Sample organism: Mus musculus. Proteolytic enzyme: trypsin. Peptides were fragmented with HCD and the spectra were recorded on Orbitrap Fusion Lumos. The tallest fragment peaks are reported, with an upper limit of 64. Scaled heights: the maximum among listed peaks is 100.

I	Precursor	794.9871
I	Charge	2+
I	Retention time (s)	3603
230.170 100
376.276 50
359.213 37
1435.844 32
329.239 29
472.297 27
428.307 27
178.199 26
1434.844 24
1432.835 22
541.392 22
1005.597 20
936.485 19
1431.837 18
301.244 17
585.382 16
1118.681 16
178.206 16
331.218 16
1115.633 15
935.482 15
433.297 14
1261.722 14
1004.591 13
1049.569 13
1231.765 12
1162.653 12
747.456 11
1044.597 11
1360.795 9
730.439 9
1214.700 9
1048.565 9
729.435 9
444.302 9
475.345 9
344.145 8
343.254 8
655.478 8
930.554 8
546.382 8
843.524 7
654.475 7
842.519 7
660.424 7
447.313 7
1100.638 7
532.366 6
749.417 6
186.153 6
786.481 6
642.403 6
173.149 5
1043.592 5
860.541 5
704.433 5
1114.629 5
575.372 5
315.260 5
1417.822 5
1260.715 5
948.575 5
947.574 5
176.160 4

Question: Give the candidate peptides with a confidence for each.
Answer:
* [TMT6plex]-EIIGSLSNAVK[TMT6plex], probability 99%

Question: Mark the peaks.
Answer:
230.17	cleaved tag
376.28	y1
359.21	b1
472.30	b2
585.38	b3
331.22	a1
1004.59	y8
747.46	y5
729.44	b5
444.30	a2
475.35	y2
930.55	y7-17
546.38	y3
843.52	b6 13C
842.52	b6
660.42	y4
786.48	prec-17^2+
642.40	b4
1043.59	b8
860.54	y6
1114.63	b9
948.58	y7 13C
947.57	y7

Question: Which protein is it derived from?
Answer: F-BAR domain only protein 2 (Fcho2, Q3UQN2), residues 215 to 225.

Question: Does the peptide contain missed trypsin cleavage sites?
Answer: No missed sites.

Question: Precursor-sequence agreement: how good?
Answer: Compared with the calculated m/z (794.9874), the error amounts to -0.3 ppm.